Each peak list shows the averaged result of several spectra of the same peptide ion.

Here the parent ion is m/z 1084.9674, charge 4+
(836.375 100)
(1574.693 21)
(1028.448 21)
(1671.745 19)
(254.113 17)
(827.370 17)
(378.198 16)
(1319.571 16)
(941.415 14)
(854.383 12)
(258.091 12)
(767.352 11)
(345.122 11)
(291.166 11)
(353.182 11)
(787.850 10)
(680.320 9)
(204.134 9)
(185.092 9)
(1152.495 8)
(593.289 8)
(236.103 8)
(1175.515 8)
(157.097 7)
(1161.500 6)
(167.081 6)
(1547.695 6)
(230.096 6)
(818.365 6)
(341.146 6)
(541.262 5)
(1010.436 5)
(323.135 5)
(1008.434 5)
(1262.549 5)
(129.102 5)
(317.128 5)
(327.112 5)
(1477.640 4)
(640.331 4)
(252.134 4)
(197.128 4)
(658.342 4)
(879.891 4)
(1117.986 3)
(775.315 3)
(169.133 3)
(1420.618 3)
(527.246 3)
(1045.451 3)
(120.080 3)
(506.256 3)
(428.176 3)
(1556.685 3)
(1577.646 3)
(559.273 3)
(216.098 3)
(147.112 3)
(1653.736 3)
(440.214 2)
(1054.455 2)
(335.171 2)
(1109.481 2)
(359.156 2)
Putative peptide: VPSSSSISSSSGSPYHPC(+57.02)GSASQSPC(+57.02)SPPGTGSFSSSSSSQSSGK
Confidence: near certain, 99%
Other candidates: none
Modified residues: carbamidomethylation on C18 and carbamidomethylation on C26; Formula: C174H270N52O74S2; Explained intensity: 87%; Order not shown by the fragments: V1-P2, S3-I7, S8-H16, P17-A21, S22-Q23, P25-C26
Annotation:
ion	m/z
y1	147.112
y2	204.134
y3	291.166
y4	378.198
y5	506.256
y6	593.289
y7	680.320
y8	767.352
y9	854.383
y10	941.415
y11	1028.448
y12	1175.515
y13	1262.549
y14	1319.571
y15	1420.618
y16	1477.640
y17	1574.693
y17^2	787.850
y18	1671.745
y18^2	836.375
y19^2	879.891
y21^2	1008.434
b2	197.128
b7	658.342
b16	1547.695
b21^2	1010.436
b23^2	1117.986
b24^2	1161.500
y1-H2O	129.102
y17-H2O	1556.685
y18-H2O	1653.736
y18-H2O^2	827.370
b4-H2O	353.182
b5-H2O	440.214
b6-H2O	527.246
b7-H2O	640.331
b24-H2O^2	1152.495
a2	169.133
PS-CO internal	157.097
PS-H2O internal	167.081
PS internal	185.092
SQ internal	216.098
PC(+57.02)-CO internal	230.096
PPG internal	252.134
PC(+57.02) internal	258.091
SPC(+57.02)-H2O internal	327.112
SPC(+57.02) internal	345.122
PSSS internal	359.156
PSSSSI internal	559.273
F immonium	120.080

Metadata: The analysed material came from Homo sapiens. MS/MS fragmentation: HCD.